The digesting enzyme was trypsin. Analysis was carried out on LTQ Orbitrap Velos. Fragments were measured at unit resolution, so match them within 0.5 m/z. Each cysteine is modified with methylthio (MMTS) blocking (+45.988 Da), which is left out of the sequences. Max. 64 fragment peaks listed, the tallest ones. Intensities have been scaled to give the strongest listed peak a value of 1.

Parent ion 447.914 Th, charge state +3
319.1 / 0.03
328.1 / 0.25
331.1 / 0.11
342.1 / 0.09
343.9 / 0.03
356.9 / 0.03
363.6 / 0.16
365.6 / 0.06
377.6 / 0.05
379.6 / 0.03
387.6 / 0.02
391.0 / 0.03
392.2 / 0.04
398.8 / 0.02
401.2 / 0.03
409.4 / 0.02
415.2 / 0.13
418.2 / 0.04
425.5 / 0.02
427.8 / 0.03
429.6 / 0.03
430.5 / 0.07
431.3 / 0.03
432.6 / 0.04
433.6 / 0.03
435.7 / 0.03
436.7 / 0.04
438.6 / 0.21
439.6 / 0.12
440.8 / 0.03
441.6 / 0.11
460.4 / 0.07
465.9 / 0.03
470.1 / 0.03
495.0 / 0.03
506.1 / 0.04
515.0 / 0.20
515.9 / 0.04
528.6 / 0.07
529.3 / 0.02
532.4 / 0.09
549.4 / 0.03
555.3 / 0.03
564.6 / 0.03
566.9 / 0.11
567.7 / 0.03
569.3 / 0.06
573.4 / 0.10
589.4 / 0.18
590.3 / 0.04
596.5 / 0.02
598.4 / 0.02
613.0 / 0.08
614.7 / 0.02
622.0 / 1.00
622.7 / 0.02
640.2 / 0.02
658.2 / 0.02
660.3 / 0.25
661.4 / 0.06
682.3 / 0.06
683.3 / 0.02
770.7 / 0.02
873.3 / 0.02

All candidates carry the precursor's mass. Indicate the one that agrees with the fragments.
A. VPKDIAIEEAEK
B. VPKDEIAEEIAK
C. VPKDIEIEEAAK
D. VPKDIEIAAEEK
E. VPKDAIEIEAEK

The answer is B.

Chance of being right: 99%
Matched peaks: y3 or y6^2 = 331.1; b6^2 = 342.1; y11^3 = 415.2; b8^2 = 441.6; b5 = 569.3; y10^2 = 573.4; y5 = 589.4; y5 isotope = 590.3; y11^2 = 622.0; y6 = 660.3; y6 isotope = 661.4; b6 = 682.3; b6 isotope = 683.3